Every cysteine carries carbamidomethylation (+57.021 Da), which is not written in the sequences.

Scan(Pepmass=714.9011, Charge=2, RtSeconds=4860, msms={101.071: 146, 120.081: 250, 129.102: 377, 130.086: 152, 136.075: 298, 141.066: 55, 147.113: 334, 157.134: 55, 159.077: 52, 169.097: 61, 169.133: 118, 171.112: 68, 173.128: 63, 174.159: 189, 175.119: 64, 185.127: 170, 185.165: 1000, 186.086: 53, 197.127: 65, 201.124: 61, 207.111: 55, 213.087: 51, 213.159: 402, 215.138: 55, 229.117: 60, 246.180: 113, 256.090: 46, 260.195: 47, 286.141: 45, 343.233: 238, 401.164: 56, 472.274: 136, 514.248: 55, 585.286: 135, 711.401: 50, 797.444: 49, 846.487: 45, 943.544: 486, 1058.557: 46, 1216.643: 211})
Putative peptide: VIGTDPSTDLALVK
Est. probability: 0.90
Other contenders: n/a
Modified residues: none | Elemental formula: C63H109N15O22 | Monoisotopic mass: 1427.7872 Da | Cleavages seen: 6 of 13 | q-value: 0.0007 | Neutral mass: 1427.788 Da | Residues whose order the peaks leave open: V1-I2, G3-T4, S7-L12
Annotation: 147.11 y1; 246.18 y2; 846.49 y8; 943.54 y9; 472.27 y9^2; 1058.56 y10; 1216.64 y12; 213.16 b2; 129.10 y1-H2O; 130.09 y1-NH3; 185.17 a2; 141.07 internal GT-H2O; 157.13 internal LA-CO; 159.08 internal GT; 171.11 internal IG; 185.13 internal LA; 201.12 internal DL-CO; 213.09 internal DP; 229.12 internal DL; 286.14 internal PST; 401.16 internal TDPS; 514.25 internal PSTDL; 585.29 internal PSTDLA

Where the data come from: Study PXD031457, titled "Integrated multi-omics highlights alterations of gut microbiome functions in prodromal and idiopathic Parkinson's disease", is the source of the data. Sample conditions: organism: human gut metagenome; material: feces. Digestion: trypsin. The spectra were recorded on Q Exactive HF.